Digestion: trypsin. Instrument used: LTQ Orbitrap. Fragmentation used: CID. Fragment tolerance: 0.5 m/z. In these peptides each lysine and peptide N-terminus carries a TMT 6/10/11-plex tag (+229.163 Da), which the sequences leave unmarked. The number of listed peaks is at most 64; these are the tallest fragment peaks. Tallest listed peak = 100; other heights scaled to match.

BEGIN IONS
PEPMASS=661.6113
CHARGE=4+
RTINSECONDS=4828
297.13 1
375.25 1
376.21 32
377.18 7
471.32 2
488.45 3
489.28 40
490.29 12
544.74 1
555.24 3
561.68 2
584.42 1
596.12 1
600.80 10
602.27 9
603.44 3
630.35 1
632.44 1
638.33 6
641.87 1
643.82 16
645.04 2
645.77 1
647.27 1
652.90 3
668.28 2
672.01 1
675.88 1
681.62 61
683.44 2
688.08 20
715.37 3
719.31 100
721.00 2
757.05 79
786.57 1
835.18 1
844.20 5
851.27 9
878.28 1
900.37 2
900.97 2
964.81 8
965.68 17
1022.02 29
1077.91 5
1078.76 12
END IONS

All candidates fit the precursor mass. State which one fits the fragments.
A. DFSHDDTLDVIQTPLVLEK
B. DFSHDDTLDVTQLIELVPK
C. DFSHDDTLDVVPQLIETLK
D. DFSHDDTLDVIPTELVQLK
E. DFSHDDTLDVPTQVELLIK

Selected: E, DFSHDDTLDVPTQVELLIK.

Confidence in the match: confident, 99%
Fragment annotation:
y2 489.28
y1 376.21
b10++ 688.08
y2 isotope 490.29
b13++ 851.27
y3 602.27
b15++ 964.81
y1 isotope 377.18
b9++ 638.33
b17++ 1077.91
y3 isotope 603.44
y4 715.37